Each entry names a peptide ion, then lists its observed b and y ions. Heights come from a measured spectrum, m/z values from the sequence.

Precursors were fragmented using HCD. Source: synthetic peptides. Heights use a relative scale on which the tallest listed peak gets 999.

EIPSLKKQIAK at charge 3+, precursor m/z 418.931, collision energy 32
147.113 Th, 352 y(1)+
218.150 Th, 331 y(2)+
243.134 Th, 93 b(2)+
331.234 Th, 113 y(3)+
358.245 Th, 149 y(6)++
414.787 Th, 174 y(7)++
458.303 Th, 848 y(8)++
459.293 Th, 179 y(4)+
506.829 Th, 999 y(9)++
587.388 Th, 437 y(5)+
715.482 Th, 371 y(6)+
796.493 Th, 26 b(7)+
828.567 Th, 199 y(7)+
915.599 Th, 278 y(8)+

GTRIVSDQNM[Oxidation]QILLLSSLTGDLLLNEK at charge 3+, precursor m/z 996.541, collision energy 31
147.113 Th, 233 y(1)+
276.155 Th, 168 y(2)+
315.178 Th, 150 b(3)+
390.198 Th, 757 y(3)+
428.262 Th, 118 b(4)+
486.249 Th, 129 b(9)++
503.282 Th, 709 y(4)+
527.330 Th, 370 b(5)+
559.767 Th, 355 b(10)++
614.362 Th, 141 b(6)+
623.796 Th, 500 b(11)++
680.338 Th, 733 b(12)++
736.880 Th, 603 b(13)++
793.422 Th, 454 b(14)++
844.477 Th, 184 y(7)+
857.448 Th, 172 b(8)+
893.480 Th, 94 b(16)++
901.499 Th, 999 y(8)+
971.490 Th, 157 b(9)+
1002.547 Th, 990 y(9)+
1115.631 Th, 374 y(10)+
1118.526 Th, 165 b(10)+
1202.663 Th, 414 y(11)+
1246.584 Th, 153 b(11)+
1289.695 Th, 624 y(12)+
1359.669 Th, 230 b(12)+
1402.779 Th, 315 y(13)+
1472.753 Th, 129 b(13)+
1515.863 Th, 174 y(14)+
1585.837 Th, 137 b(14)+
1628.947 Th, 86 y(15)+

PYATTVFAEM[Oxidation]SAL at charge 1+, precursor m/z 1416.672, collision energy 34
203.139 Th, 16 y(2)+
261.123 Th, 655 b(2)+
332.160 Th, 999 b(3)+
433.208 Th, 511 b(4)+
437.206 Th, 50 y(4)+
534.256 Th, 314 b(5)+
566.249 Th, 25 y(5)+
633.324 Th, 187 b(6)+
780.393 Th, 84 b(7)+
851.430 Th, 53 b(8)+
980.472 Th, 50 b(9)+

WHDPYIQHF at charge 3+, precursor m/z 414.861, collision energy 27
166.086 Th, 999 y(1)+
303.145 Th, 817 y(2)+
324.146 Th, 140 b(2)+
431.204 Th, 151 y(3)+
439.172 Th, 226 b(3)+
536.225 Th, 211 b(4)+
544.288 Th, 367 y(4)+
699.289 Th, 327 b(5)+

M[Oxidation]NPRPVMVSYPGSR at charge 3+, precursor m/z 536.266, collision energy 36
175.119 Th, 452 y(1)+
208.616 Th, 168 y(4)++
262.086 Th, 76 b(2)+
262.151 Th, 27 y(2)+
290.148 Th, 38 y(5)++
306.650 Th, 48 b(5)++
319.172 Th, 143 y(3)+
356.184 Th, 118 b(6)++
416.225 Th, 999 y(4)+
515.240 Th, 44 b(4)+
579.289 Th, 168 y(5)+
596.286 Th, 31 b(10)++
666.321 Th, 646 y(6)+
673.356 Th, 410 y(12)++
711.361 Th, 270 b(6)+
730.377 Th, 54 y(13)++
765.389 Th, 201 y(7)+
842.401 Th, 374 b(7)+
896.429 Th, 97 y(8)+
941.470 Th, 52 b(8)+
1028.502 Th, 48 b(9)+
1092.551 Th, 127 y(10)+

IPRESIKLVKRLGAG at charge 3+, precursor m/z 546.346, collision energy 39
211.144 Th, 85 b(2)+
407.269 Th, 133 y(8)++
412.753 Th, 94 b(7)++
469.295 Th, 243 b(8)++
473.283 Th, 149 y(5)+
583.320 Th, 294 b(5)+
601.378 Th, 752 y(6)+
696.404 Th, 265 b(6)+
700.446 Th, 999 y(7)+
762.473 Th, 357 y(14)++
813.531 Th, 630 y(8)+
824.499 Th, 391 b(7)+
941.625 Th, 108 y(9)+

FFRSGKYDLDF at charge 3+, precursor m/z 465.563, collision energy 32
166.086 Th, 999 y(1)+
281.113 Th, 101 y(2)+
295.144 Th, 26 b(2)+
362.200 Th, 51 b(6)++
443.732 Th, 71 b(7)++
451.245 Th, 70 b(3)+
501.246 Th, 341 b(8)++
557.788 Th, 66 b(9)++
595.299 Th, 52 b(5)+
615.301 Th, 147 b(10)++
624.306 Th, 38 y(10)++
723.394 Th, 215 b(6)+
886.457 Th, 70 b(7)+
1001.484 Th, 135 b(8)+

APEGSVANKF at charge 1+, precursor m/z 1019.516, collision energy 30
169.097 Th, 126 b(2)+
294.181 Th, 253 y(2)+
298.140 Th, 148 b(3)+
355.161 Th, 276 b(4)+
408.224 Th, 276 y(3)+
442.193 Th, 357 b(5)+
479.261 Th, 542 y(4)+
541.262 Th, 999 b(6)+
578.330 Th, 225 y(5)+
612.299 Th, 632 b(7)+
665.362 Th, 124 y(6)+
722.383 Th, 526 y(7)+
726.342 Th, 552 b(8)+
851.426 Th, 160 y(8)+
854.437 Th, 731 b(9)+
948.479 Th, 294 y(9)+